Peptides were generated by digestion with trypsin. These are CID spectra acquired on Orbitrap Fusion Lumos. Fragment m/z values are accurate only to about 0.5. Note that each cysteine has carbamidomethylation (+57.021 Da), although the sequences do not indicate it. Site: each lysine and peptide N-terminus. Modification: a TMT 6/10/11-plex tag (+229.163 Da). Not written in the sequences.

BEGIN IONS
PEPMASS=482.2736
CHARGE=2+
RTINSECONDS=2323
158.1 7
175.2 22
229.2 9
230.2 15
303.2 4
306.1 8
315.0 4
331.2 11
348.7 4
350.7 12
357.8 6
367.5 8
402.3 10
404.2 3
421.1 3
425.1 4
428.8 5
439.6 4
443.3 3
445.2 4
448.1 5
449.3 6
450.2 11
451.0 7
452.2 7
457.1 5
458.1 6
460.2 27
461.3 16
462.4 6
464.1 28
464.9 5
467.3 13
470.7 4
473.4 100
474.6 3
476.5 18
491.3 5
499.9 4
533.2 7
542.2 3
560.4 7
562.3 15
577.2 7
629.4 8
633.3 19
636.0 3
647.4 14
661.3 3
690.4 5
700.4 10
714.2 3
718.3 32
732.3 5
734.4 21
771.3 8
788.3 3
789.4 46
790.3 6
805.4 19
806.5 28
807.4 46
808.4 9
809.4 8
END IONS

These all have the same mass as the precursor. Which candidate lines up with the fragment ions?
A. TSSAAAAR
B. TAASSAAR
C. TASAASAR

TAASSAAR, listed as B.

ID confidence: very high, 99%
Ions assigned:
y1-NH3 158.1
y1 175.2
y2-NH3 229.2
a1 303.2
b1 331.2
b2 402.3
y4 404.2
y5 491.3
b4-H2O 542.2
b4 560.4
y6 562.3
b5-H2O 629.4
y7 633.3
b5 647.4
a6 690.4
b6-H2O 700.4
b6 718.3
b7-H2O 771.3
b7 789.4
b7 13C 790.3